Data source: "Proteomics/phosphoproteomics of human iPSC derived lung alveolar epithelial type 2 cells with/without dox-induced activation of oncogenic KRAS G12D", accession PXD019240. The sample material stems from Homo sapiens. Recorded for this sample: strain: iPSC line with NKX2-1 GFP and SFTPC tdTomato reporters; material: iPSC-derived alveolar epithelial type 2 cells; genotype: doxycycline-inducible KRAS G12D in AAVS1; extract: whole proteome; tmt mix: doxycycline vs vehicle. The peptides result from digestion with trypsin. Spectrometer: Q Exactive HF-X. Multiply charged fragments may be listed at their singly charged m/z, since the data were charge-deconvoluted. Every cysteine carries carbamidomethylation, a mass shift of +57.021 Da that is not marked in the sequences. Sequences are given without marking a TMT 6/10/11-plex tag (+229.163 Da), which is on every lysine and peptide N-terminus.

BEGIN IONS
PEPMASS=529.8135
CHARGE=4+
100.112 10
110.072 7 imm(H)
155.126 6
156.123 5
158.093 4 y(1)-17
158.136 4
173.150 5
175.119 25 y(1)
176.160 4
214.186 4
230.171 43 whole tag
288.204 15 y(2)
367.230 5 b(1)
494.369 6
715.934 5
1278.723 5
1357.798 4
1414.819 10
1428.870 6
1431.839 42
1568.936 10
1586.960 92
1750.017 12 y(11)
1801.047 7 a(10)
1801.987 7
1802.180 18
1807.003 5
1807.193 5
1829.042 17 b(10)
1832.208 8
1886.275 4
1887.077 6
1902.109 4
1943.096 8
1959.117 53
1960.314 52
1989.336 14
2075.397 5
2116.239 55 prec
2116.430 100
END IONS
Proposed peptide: HSSVSKEEKELR
Match confidence: probable
Alternatives: nothing close
Mods: only the fixed ones
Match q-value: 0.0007
Source protein: Gamma-tubulin complex component 6 (TUBGCP6, Q96RT7)
Precursor neutral mass: 2115.225 Da